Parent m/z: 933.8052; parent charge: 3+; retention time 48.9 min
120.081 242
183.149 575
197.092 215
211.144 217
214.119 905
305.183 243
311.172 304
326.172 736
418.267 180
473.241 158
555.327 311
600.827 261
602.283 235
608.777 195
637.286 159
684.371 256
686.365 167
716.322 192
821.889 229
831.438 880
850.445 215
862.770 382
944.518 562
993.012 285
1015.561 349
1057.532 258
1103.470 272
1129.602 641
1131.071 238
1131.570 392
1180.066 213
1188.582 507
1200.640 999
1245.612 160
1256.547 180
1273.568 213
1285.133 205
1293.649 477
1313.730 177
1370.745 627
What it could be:
1) VNPIDFENSEGNLGIANAIFEHLSAK | confident, 99%
Mods: none
Chemical formula: C124H191N33O41
Theoretical neutral mass: 2798.3875 Da
Share of listed intensity explained: 87%
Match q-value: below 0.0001
Peaks accounted for: 120.081 -> immonium F, 183.149 -> PI-CO internal, 197.092 -> b2-NH3, 211.144 -> PI internal, 214.119 -> b2, 305.183 -> y3, 311.172 -> b3, 326.172 -> PID internal, 418.267 -> y4, 473.241 -> PIDF internal, 555.327 -> y5, 600.827 -> y11²⁺, 602.283 -> PIDFE internal, 684.371 -> y6, 716.322 -> PIDFEN internal, 831.438 -> y7, 862.770 -> y24³⁺, 944.518 -> y8, 993.012 -> y19²⁺, 1015.561 -> y9, 1057.532 -> y20²⁺, 1129.602 -> y10, 1131.071 -> y21²⁺, 1131.570 -> y21²⁺+i, 1180.066 -> y22-NH3²⁺, 1188.582 -> y22²⁺, 1200.640 -> y11, 1285.133 -> y24-NH3²⁺, 1293.649 -> y24²⁺, 1313.730 -> y12, 1370.745 -> y13

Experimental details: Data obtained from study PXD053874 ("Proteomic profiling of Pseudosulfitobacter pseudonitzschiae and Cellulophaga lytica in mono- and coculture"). Organisms in this study: Cellulophaga lytica and Pseudosulfitobacter pseudonitzschiae. Experimental condition: material: cells from agar colonies; medium: RMAR agar (1.2% agar). Proteins were cut into peptides with trypsin. Precursors were fragmented using HCD; instrument: Orbitrap Exploris 480.